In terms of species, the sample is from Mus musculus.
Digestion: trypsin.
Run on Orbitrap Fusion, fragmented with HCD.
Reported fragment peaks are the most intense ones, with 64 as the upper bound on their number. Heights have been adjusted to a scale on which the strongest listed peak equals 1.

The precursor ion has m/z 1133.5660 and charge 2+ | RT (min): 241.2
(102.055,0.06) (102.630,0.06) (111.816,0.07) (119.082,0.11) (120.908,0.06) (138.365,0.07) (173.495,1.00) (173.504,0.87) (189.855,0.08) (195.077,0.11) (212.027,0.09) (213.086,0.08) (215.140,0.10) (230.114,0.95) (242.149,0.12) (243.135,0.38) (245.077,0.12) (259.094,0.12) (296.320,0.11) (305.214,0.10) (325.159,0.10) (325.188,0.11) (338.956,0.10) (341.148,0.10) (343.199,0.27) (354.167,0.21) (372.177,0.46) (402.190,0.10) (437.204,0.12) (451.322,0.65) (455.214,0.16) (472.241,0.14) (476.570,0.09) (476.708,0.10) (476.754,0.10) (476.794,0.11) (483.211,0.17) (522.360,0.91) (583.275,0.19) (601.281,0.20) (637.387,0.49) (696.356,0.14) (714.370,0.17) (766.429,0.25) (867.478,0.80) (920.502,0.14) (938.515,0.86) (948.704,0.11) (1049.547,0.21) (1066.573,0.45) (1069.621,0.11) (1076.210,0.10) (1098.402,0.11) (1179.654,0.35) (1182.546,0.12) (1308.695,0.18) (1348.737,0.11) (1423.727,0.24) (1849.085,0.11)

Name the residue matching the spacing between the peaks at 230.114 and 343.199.
A residue mass of 113.084, that of leucine or isoleucine (L/I), matches the observed gap of 113.085.

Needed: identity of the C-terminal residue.
It is lysine (K).

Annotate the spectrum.
y1 +K[+304.2071]: 451.322
y2 +A: 522.360
y3 +D: 637.387
y4 +E: 766.429
y5 +T: 867.478
y6 +A: 938.515
y7 +Q: 1066.573
y8 +L: 1179.654
y9 +E: 1308.695
y10 +D: 1423.727
b2 +TQ: 230.114
b3 +L: 343.199
b4 +E: 472.241
b5 +E: 601.281
b6 +L: 714.370
y6-H2O: 920.502
y7-NH3: 1049.547
b2-NH3: 213.086
b3-H2O: 325.188
b4-NH3: 455.214
b5-H2O: 583.275
b6-H2O: 696.356
b10-H2O: 1182.546
int(LE-CO): 215.140
int(QL): 242.149
int(LE): 243.135
int(ED): 245.077
int(EE): 259.094
int(LEE-H2O): 354.167
int(LEE): 372.177
immonium E: 102.055
cleaved tag: 305.214

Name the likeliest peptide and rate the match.
TQLEELEDELQATEDAK[+304.2071]
Estimated confidence: 99%
Alternatives: nothing close

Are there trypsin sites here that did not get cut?
The peptide contains none.

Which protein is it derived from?
Myosin-10 (Myh10, Q61879), residues 1546 to 1562; it is shared, with other genes numbering 2.

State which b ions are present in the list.
b2, b3, b4, b5 and b6.